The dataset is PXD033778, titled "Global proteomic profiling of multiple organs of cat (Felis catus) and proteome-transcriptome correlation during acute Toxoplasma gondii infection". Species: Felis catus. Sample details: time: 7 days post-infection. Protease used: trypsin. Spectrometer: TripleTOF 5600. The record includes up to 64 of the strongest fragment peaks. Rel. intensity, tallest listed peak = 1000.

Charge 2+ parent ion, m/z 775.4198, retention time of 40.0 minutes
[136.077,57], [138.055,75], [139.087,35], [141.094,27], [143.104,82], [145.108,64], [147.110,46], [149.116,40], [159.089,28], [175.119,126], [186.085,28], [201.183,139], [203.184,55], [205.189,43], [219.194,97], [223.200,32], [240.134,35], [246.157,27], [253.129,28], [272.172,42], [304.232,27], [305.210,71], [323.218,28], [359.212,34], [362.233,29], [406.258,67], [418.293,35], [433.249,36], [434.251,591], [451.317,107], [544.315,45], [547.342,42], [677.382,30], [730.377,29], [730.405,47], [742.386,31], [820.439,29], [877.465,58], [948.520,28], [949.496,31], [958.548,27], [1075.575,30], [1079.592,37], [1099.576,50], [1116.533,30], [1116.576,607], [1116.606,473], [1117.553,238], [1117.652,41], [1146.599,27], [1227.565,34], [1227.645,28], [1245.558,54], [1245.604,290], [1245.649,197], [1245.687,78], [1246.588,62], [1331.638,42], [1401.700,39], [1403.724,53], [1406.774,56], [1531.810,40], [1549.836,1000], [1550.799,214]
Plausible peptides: {"[iTRAQ8plex]-EPAAFWGQLAR": 0.99}
PTMs: an iTRAQ 8-plex tag on the N-terminus
Elemental formula: C65[13C]7H108N19[15N]O18
Calculated monoisotopic mass: 1548.8356 Da
Bond coverage: 7 of 10
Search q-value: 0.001
Taxon: Felis catus
Assignments:
175.119: y1
246.157: y2
544.315: y5
730.405: y6
877.465: y7
948.520: y8
1116.606: y10
434.251: b1
820.439: b5
1099.576: y10-17
406.258: a1
1549.836: prec
240.134: int. PAA
159.089: W immonium
305.210: tag ion